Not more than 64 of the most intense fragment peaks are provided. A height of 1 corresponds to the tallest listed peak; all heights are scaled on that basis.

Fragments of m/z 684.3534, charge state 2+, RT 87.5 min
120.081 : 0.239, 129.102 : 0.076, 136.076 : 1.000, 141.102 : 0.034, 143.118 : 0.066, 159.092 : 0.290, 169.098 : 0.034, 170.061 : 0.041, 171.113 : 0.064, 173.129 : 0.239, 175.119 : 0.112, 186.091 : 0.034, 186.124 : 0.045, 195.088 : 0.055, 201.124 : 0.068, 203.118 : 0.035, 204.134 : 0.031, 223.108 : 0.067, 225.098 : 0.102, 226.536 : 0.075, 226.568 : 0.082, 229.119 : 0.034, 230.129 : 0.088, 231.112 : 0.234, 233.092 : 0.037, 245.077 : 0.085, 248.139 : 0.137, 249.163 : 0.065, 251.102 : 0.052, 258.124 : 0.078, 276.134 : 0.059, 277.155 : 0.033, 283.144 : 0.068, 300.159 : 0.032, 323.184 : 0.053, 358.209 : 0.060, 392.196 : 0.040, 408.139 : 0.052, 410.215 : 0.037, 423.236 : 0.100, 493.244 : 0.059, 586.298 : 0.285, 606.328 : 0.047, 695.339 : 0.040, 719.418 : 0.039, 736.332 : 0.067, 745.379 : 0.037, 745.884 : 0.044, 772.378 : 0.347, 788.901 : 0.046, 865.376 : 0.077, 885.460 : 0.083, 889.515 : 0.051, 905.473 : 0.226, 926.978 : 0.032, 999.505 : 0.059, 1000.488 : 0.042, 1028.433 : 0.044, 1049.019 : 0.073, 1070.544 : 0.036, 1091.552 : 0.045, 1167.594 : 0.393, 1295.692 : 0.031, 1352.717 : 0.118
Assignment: LYWPLYEVER
How sure: low
Other candidates: nothing close
Measured neutral mass: 1366.692 Da
Matched peaks: imm. Y at 136.076, imm. W at 159.092, y1 at 175.119, a2 at 249.163, b2 at 277.155, y5 at 695.339, y7 at 905.473, y8 at 1091.552

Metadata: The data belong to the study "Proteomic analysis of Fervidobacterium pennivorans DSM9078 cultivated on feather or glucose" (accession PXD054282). Sample origin: Fervidobacterium pennivorans DSM 9078. The peptides result from digestion with trypsin. Instrument: Orbitrap Exploris 480.